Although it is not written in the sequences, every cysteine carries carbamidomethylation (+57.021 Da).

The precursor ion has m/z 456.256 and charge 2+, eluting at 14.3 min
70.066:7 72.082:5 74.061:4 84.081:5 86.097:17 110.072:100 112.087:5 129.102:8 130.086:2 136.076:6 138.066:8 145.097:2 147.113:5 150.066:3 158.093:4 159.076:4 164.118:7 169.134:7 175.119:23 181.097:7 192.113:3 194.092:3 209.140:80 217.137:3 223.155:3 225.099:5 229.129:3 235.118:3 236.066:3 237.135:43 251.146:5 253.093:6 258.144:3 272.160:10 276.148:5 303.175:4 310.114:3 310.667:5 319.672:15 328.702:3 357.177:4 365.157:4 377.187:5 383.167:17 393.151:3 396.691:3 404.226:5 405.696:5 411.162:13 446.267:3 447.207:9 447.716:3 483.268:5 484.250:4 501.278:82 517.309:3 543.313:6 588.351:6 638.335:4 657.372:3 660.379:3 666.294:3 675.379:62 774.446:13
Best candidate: HVSAASLAR
Confidence in the match: 0.99
Chemical formula: C38H66N14O12 | Backbone bonds with an ion: 5 of 8 | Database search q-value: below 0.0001 | Taxon: Frankia alni | Order not shown by the fragments: A5-A8
Explained peaks:
70.066 7 ?
72.082 5 immonium V
74.061 4 ?
84.081 5 ?
86.097 17 immonium L/I
110.072 100 immonium H
112.087 5 immonium R-NH3
129.102 8 ?
130.086 2 ?
136.076 6 ?
138.066 8 ?
145.097 2 ?
147.113 5 ?
150.066 3 ?
158.093 4 y1-NH3
159.076 4 internal SA
164.118 7 ?
169.134 7 ?
175.119 23 y1
181.097 7 ?
192.113 3 ?
194.092 3 ?
209.140 80 a2
217.137 3 ?
223.155 3 ?
225.099 5 ?
229.129 3 y2-NH3
235.118 3 ?
236.066 3 ?
237.135 43 b2
251.146 5 ?
253.093 6 ?
258.144 3 internal VSA
272.160 10 internal ASL
276.148 5 ?
303.175 4 ?
310.114 3 ?
310.667 5 ?
319.672 15 ?
328.702 3 ?
357.177 4 ?
365.157 4 ?
377.187 5 ?
383.167 17 ?
393.151 3 ?
396.691 3 ?
404.226 5 ?
405.696 5 ?
411.162 13 ?
446.267 3 ?
447.207 9 ?
447.716 3 ?
483.268 5 ?
484.250 4 ?
501.278 82 ?
517.309 3 y5
543.313 6 ?
588.351 6 y6
638.335 4 ?
657.372 3 y7-H2O
660.379 3 ?
666.294 3 ?
675.379 62 y7
774.446 13 y8

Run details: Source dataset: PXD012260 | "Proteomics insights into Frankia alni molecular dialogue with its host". The sample was sourced from Frankia alni ACN14a. Sample conditions: strain: ACN14a. Proteins were subjected to digestion with trypsin. Spectra from Q Exactive.